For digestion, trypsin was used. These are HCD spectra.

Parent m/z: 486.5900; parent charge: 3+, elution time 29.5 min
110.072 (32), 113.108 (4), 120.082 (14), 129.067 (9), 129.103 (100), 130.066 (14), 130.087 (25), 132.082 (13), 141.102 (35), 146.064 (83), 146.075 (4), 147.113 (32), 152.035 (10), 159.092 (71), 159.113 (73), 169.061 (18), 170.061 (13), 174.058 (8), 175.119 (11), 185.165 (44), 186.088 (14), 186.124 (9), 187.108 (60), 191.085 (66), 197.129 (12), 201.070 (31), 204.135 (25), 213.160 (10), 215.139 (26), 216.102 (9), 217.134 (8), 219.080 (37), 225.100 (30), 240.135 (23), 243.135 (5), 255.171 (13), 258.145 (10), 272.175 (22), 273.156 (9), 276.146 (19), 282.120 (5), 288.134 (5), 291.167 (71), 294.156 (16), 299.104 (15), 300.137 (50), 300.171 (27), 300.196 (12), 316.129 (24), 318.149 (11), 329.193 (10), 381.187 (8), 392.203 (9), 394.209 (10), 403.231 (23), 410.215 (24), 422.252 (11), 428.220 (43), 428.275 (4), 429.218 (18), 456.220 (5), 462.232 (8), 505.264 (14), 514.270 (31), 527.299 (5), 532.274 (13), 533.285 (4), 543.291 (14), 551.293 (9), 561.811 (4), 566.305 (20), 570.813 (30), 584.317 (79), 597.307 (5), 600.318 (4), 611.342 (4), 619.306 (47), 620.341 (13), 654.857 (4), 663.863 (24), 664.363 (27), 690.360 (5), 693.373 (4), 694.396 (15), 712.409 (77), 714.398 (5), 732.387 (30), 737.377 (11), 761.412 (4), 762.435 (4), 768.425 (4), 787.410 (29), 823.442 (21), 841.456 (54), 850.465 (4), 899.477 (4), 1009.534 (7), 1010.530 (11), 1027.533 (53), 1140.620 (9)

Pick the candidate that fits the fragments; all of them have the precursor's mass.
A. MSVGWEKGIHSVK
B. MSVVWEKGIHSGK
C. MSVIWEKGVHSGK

Option C: MSVIWEKGVHSGK.

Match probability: 0.99
Matched peaks: 147.113: y1; 204.135: y2; 291.167: y3; 527.299: y5; 584.317: y6; 712.409: y7; 841.456: y8; 1027.533: y9; 514.270: y9²⁺; 1140.620: y10; 570.813: y10²⁺; 620.341: y11²⁺; 663.863: y12²⁺; 219.080: b2; 318.149: b3; 129.103: y1-H2O; 130.087: y1-NH3; 186.124: y2-H2O; 187.108: y2-NH3; 273.156: y3-H2O; 410.215: y4-H2O; 566.305: y6-H2O; 694.396: y7-H2O; 823.442: y8-H2O; 505.264: y9-H2O²⁺; 561.811: y10-H2O²⁺; 611.342: y11-H2O²⁺; 654.857: y12-H2O²⁺; 201.070: b2-H2O; 300.137: b3-H2O; 429.218: b7-NH3²⁺; 619.306: b11-NH3²⁺; 191.085: a2; 185.165: int(VI-CO); 213.160: int(VI); 225.100: int(HS); 240.135: int(EK-H2O); 258.145: int(EK); 272.175: int(IW-CO); 282.120: int(HSG); 288.134: int(WE-CO); 294.156: int(GVH); 300.171: int(IW); 316.129: int(WE); 381.187: int(GVHS); 422.252: int(KGVH); 110.072: H immonium; 159.092: W immonium; 664.363: y12²⁺ isotope